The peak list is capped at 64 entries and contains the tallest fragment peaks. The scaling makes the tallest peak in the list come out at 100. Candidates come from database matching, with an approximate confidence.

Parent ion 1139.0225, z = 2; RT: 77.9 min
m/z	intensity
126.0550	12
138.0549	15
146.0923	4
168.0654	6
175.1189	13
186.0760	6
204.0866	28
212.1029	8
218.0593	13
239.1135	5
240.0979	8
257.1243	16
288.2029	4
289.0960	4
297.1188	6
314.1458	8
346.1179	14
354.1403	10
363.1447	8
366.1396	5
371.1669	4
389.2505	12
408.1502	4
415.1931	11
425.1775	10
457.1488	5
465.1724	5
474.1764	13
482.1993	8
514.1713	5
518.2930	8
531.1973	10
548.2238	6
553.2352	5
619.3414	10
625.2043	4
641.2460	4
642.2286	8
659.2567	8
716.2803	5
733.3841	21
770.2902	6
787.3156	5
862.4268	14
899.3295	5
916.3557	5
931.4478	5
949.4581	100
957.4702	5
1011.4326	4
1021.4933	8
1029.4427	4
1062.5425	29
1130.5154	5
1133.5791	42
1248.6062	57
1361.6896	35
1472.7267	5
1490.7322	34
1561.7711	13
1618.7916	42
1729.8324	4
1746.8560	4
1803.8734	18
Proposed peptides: {"GC[Carbamidomethyl]QQGQGAEIN[Deamidated]AISENTETLR": 0.99}
Modified residues: carbamidomethylation on C2 and deamidation on N11
Calculated mass: 2276.0339 Da
Matched intensity: 78%
Bonds covered: 19 of 20
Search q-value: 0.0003
Organism: Homo sapiens
Precursor neutral mass: 2276.030 Da
Peaks accounted for:
y8 949.4581
y11 1248.6062
y15 1618.7916
y10 1133.5791
y12 1361.6896
y13 1490.7322
y9 1062.5425
y6 733.3841
y17 1803.8734
int. QQ 257.1243
y7 862.4268
b3 346.1179
y1 175.1189
y14 1561.7711
b2 218.0593
b4 474.1764
y3 389.2505
b5 531.1973
y5 619.3414
y19-H2O++ 1021.4933
b6-NH3 642.2286
int. QQG 314.1458
y4 518.2930
b6 659.2567
b8-NH3 770.2902
b9 916.3557
b4-NH3 457.1488
b5-NH3 514.1713
y13-H2O 1472.7267
b9-NH3 899.3295
b8 787.3156
y18-H2O++ 957.4702
y8-H2O 931.4478
parent-NH3++ 1130.5154
b7 716.2803
b6-H2O 641.2460
b10 1029.4427
int. QGQG 371.1669
y2 288.2029
b10-H2O 1011.4326
int. C[Carbamidomethyl]Q 289.0960
y16 1746.8560
y16-NH3 1729.8324

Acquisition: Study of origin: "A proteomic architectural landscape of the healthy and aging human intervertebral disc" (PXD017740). Species of origin: Homo sapiens. Conditions of this sample: material: intervertebral disc; extract: 4M guanidine hydrochloride extract, tryptic peptides; fraction: high pH reversed-phase fraction 2. Protease used: trypsin. Spectra were acquired by HCD fragmentation; the instrument was Orbitrap Fusion Lumos.